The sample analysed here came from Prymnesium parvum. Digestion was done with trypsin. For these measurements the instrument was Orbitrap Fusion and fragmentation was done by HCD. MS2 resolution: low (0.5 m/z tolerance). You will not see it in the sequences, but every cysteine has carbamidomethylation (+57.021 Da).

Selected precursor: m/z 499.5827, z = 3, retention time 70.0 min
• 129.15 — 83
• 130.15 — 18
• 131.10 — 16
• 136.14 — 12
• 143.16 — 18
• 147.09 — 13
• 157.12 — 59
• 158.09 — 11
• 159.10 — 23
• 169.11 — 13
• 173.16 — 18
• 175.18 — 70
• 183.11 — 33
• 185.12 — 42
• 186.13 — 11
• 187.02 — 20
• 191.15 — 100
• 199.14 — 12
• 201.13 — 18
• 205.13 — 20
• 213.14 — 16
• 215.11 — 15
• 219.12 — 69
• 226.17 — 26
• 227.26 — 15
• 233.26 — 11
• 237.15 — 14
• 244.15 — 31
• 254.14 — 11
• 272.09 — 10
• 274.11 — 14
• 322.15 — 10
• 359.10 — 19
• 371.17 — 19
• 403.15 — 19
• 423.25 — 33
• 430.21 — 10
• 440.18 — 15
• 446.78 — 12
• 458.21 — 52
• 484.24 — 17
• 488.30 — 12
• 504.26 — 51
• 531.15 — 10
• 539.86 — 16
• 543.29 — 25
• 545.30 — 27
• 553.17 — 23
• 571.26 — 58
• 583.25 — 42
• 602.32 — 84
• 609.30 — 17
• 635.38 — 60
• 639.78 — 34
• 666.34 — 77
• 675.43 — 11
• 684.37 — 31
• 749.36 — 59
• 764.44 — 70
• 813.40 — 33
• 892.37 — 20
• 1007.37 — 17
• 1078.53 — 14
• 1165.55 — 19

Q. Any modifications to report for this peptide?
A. No, none to report.

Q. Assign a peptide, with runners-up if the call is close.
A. FALSADKEMTLDR (0.99)

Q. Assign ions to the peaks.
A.
| m/z | ion |
|---|---|
| 157.12 | y1-H2O |
| 175.18 | y1 |
| 191.15 | a2 |
| 201.13 | b2-H2O |
| 219.12 | b2 |
| 403.15 | y3 |
| 446.78 | y7++ |
| 488.30 | b9-H2O++ |
| 504.26 | y4 or y8++ |
| 539.86 | y9++ |
| 583.25 | y10++ |
| 635.38 | y5 |
| 639.78 | y11++ |
| 675.43 | y12++ |
| 764.44 | y6 |
| 892.37 | y7 |
| 1078.53 | y9 |
| 1165.55 | y10 |

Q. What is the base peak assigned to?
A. Peak m/z 191.15 -> a2: the first 2 residues (FA), charge 1+, minus CO.

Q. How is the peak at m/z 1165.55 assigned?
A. m/z 1165.55 is assigned as y10, that is, the last 10 residues (SADKEMTLDR), charge 1+.

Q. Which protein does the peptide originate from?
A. Calmodulin (AB1Y20_003034, A0AB34JAQ5), residues 1611 to 1623.